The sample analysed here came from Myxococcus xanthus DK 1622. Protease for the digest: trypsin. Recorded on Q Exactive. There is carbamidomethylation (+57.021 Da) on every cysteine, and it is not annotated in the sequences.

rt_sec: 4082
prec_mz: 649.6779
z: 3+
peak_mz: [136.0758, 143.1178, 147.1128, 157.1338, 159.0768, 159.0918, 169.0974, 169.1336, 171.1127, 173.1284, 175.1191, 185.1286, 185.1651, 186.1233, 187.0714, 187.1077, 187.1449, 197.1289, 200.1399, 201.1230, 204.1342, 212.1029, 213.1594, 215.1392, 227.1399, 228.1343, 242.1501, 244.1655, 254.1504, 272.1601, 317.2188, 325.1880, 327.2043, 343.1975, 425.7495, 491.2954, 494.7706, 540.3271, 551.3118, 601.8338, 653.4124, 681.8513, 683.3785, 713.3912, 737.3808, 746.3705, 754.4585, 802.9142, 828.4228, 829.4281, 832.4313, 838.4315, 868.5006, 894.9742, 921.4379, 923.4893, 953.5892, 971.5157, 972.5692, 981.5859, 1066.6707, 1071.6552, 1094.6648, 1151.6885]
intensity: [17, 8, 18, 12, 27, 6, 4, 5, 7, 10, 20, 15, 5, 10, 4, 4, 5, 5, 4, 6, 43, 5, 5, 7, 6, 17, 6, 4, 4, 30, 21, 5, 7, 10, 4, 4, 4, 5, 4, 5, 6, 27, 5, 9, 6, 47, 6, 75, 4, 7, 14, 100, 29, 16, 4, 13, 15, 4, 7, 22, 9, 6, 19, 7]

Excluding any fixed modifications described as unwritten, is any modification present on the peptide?
No, none to report.

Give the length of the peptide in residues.
Residues: 17.

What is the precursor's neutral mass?
Subtract 1.00728 from the m/z and multiply the result by 3: 1946.012 Da.

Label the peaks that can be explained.
175.12 y1
832.43 y7
494.77 y8^2+
551.31 y9^2+
601.83 y10^2+
681.85 y11^2+
746.37 y12^2+
802.91 y13^2+
838.43 y14^2+
894.97 y15^2+
923.49 y16^2+
159.08 b2
272.16 b3
343.20 b4
829.43 y14-H2O^2+
254.15 b3-H2O
325.19 b4-H2O
244.17 a3
143.12 GL-CO internal
157.13 LA-CO internal
169.10 SV-H2O internal
171.11 GL internal
185.13 LA internal
187.11 SV internal
187.14 TI-CO internal
197.13 TI-H2O internal
215.14 TI internal
242.15 GLA internal
159.09 W immonium

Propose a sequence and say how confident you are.
1. TGLALECTIRPTSVWSR - 0.99
Looks chimeric with: GRLNVLTNILGK (2+), giving y1 147.11, y2 204.13, y3 317.22, b5 540.33, b6 653.41, b7 754.46, b8 868.50, b9 981.59, b10 1094.66, b11 1151.69